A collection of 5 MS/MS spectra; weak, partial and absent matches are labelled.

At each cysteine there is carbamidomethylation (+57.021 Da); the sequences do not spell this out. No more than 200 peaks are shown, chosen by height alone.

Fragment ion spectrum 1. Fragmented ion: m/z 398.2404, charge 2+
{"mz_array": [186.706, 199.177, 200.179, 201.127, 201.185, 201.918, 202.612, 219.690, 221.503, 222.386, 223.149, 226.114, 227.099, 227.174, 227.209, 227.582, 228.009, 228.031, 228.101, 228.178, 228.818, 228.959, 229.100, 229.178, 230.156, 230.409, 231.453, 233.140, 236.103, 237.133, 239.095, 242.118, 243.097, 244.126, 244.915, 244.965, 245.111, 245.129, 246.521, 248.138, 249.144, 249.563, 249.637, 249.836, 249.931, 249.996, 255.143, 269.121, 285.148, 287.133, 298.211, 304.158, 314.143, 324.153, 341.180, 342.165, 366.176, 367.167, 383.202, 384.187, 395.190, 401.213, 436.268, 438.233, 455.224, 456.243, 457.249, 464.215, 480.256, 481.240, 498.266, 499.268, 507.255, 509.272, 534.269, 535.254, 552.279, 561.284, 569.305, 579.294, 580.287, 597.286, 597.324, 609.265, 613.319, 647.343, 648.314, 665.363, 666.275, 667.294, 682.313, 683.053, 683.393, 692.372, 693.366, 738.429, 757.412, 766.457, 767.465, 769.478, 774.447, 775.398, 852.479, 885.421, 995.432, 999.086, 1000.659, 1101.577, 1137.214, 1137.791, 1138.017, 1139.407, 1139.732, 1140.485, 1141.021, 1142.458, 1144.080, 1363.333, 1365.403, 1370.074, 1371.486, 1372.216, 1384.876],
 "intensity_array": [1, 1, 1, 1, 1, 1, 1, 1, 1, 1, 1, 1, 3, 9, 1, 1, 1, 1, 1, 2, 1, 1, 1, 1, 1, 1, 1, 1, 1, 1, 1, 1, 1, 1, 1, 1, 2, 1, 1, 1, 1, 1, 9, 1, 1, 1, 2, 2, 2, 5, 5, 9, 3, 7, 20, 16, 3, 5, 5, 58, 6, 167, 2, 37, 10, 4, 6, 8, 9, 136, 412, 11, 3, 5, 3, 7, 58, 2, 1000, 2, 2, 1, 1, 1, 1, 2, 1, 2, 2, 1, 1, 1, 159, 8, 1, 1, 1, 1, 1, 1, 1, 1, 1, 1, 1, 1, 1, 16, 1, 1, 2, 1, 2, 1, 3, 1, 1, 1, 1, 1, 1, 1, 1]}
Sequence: IIAPPER
Match confidence: strong
Matched intensity: 84% | Bond coverage: 4 of 6
Marked peaks: y5 (569.305), y4 (498.266), y3 (401.213), y4-17 (481.240), y5-17 (552.279), y3-17 (384.187), y4 13C (499.268), y2 (304.158), y4(2+) (249.637), b2 (227.174), y4-18 (480.256), PPE internal (324.153), APPE internal (395.190), y2-17 (287.133), b3 (298.211), y3-18 (383.202), y6-17 (665.363), a2 (199.177), a2 13C (200.179)

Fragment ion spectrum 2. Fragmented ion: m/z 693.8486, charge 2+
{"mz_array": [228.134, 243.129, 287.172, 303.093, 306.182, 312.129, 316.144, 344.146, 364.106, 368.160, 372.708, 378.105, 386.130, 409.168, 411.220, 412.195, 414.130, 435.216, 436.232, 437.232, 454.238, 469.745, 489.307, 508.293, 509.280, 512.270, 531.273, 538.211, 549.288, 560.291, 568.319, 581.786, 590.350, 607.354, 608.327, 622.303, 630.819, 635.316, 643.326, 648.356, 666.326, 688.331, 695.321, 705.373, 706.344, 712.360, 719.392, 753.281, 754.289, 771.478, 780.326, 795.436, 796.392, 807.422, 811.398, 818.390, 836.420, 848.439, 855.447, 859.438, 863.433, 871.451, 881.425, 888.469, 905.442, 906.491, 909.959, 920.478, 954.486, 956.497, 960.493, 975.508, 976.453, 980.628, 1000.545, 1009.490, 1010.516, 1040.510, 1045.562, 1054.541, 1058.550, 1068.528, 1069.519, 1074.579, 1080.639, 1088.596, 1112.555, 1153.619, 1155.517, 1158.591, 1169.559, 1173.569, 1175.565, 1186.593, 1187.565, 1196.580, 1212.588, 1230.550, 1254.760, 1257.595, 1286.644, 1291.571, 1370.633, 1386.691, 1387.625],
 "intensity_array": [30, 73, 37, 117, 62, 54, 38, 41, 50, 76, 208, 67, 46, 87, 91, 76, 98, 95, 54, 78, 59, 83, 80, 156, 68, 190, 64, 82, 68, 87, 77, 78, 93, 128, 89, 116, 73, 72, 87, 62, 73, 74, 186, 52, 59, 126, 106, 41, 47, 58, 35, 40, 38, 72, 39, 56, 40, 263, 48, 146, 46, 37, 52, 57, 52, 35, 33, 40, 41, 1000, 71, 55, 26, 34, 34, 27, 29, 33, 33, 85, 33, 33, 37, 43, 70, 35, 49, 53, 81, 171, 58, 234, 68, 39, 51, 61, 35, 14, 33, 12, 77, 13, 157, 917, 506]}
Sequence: not identified

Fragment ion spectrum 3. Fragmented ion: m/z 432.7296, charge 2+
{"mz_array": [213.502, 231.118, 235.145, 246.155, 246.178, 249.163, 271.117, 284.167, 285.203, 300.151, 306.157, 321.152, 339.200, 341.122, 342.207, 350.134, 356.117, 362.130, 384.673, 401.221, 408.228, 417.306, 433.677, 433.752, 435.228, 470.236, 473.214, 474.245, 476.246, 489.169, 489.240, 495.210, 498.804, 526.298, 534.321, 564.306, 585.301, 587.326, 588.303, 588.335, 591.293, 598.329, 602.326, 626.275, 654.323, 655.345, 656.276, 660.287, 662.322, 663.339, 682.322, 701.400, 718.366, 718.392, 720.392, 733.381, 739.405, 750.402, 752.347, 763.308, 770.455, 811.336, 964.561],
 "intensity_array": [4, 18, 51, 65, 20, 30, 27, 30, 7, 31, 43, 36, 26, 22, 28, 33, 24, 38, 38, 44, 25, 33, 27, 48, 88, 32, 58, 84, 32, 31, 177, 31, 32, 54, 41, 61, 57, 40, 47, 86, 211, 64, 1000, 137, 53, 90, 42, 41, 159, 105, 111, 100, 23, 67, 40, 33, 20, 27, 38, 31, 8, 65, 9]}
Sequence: not identified

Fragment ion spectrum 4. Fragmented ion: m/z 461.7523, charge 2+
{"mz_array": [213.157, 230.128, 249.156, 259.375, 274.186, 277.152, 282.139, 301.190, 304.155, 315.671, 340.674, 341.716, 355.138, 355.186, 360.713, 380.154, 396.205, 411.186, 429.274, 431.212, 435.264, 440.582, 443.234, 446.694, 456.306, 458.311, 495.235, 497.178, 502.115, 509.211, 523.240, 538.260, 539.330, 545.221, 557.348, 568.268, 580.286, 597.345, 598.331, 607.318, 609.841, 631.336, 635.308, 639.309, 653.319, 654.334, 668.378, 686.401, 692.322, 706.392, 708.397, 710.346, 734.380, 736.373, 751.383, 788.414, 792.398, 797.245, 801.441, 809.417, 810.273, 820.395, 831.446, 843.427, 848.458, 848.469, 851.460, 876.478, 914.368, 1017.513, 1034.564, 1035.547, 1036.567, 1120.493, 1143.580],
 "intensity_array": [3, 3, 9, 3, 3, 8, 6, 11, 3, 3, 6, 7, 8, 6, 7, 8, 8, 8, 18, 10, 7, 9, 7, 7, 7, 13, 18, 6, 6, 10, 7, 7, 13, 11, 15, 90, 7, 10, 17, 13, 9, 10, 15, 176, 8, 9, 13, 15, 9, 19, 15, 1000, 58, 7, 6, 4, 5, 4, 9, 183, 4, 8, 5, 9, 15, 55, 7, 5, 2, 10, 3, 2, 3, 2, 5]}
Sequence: unknown

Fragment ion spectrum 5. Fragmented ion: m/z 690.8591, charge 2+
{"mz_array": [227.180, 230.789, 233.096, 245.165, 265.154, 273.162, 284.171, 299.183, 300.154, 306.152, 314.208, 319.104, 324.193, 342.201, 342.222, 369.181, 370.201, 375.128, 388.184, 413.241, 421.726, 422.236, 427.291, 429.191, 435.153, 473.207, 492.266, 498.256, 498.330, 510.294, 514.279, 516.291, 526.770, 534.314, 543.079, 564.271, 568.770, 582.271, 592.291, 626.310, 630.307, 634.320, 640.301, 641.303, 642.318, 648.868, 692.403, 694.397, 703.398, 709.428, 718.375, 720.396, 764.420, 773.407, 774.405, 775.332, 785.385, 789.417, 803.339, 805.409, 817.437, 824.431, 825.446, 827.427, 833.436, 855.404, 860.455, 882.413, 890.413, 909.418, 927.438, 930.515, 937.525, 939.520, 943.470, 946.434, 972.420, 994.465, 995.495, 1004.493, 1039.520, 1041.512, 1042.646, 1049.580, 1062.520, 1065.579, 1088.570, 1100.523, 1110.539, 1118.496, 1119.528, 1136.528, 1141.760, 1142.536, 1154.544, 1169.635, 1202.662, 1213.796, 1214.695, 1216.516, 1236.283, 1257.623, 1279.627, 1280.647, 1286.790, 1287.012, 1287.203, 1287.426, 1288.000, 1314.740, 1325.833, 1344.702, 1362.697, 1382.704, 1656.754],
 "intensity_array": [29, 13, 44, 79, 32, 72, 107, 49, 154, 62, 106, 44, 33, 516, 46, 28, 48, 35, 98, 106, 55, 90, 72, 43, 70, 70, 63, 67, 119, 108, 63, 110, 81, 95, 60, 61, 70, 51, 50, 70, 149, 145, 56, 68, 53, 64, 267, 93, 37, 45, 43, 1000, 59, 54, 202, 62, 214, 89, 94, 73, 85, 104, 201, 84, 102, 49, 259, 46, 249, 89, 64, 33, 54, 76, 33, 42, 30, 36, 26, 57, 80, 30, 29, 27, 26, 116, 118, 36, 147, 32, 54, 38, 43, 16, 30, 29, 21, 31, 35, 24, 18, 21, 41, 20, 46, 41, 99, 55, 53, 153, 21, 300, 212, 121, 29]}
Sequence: unknown

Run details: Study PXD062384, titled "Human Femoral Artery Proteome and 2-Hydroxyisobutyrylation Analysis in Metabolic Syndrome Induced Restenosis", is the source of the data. The sample derives from Homo sapiens. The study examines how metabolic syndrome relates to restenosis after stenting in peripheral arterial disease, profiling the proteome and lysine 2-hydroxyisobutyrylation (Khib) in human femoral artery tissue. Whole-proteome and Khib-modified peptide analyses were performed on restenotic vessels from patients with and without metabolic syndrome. The protease here was trypsin. The instrument used was timsTOF Pro. These are deconvoluted peaks, so an ion of higher charge, the precursor included, can appear at its 1+ m/z.